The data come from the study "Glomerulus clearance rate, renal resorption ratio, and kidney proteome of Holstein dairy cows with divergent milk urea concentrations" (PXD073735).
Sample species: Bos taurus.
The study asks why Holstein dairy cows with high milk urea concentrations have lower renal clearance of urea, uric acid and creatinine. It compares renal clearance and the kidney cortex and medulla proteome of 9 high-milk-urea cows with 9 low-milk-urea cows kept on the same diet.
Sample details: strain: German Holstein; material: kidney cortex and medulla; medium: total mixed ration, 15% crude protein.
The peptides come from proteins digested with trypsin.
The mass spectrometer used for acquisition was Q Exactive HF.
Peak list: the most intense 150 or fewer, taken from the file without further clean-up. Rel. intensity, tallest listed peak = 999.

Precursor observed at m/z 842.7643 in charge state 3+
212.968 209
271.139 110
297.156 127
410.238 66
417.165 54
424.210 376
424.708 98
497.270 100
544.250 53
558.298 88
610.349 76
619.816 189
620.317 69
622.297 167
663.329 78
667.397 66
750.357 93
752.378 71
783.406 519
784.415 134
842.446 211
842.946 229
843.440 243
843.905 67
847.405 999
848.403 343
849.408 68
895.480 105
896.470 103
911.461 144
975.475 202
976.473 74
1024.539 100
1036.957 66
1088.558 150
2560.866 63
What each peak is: y6 622.297, y8 750.357, y9 847.405, y9²⁺ 424.210, y10 975.475, y11 1088.558, b5 497.270, b6 610.349, b9 895.480, y6-CH4SO 558.298, y9-CH4SO 783.406, y10-CH4SO 911.461, int. VGN 271.139, int. PAQ 297.156, int. PAQL 410.238, y9²⁺ iso1 424.708, y9-CH4SO iso1 784.415, y9 iso1 848.403, y9 iso2 849.408, y10 iso1 976.473
Best hit: LSPAQLGDIC[Propionamide]VGNVLQPGAGATM[Oxidation]AR
Probability correct: 90%
Modifications: propionamide on C10 and oxidation on M23
Precursor error: -0.8 ppm
Intensity explained: 68%
Bonds covered: 8 of 24
Protein's organism: Bos taurus
Observed mass: 2525.271 Da
Residues whose order the peaks leave open: L1-Q5, G7-I9, C10-V14, G18-A19, G20-R25